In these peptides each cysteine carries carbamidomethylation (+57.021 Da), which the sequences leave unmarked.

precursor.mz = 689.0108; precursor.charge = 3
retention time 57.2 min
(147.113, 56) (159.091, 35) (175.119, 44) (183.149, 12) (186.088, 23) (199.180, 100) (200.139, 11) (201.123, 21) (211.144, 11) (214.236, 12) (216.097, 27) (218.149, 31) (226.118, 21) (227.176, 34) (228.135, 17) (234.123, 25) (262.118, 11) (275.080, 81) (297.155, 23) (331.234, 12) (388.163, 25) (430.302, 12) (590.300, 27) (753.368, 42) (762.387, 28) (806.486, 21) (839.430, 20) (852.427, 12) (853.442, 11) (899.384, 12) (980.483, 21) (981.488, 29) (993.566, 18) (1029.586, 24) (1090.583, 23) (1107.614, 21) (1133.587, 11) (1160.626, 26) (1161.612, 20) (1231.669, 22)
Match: NCIGQNFAMNEEKVVLAK (confidence 99%)
PTMs: only the fixed ones
Monoisotopic mass: 2064.0132 Da
Precursor mass error: -1.3 ppm
Explained intensity: 33%
Bonds covered: 9 of 17
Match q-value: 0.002
From protein: Cytochrome P450 (DPMN_035140, A0A9D4M6Z3)
Location: 469-486
Organism: Dreissena polymorpha
Precursor neutral mass: 2064.011 Da
Residues the ladder does not order: N1-C2, G4-F7, N10-V14
Fragment assignments:
y1	147.113
y2-H2O	200.139
y2-NH3	201.123
y2	218.149
b2	275.080
y3	331.234
b3	388.163
y4	430.302
y15(2+)	839.430
y9	1029.586
y10	1160.626
y11	1231.669

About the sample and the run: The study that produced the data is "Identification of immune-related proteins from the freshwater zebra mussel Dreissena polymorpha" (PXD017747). Sample organism: Dreissena polymorpha. Peptides were generated by digestion with trypsin. The mass spectrometer was Q Exactive HF.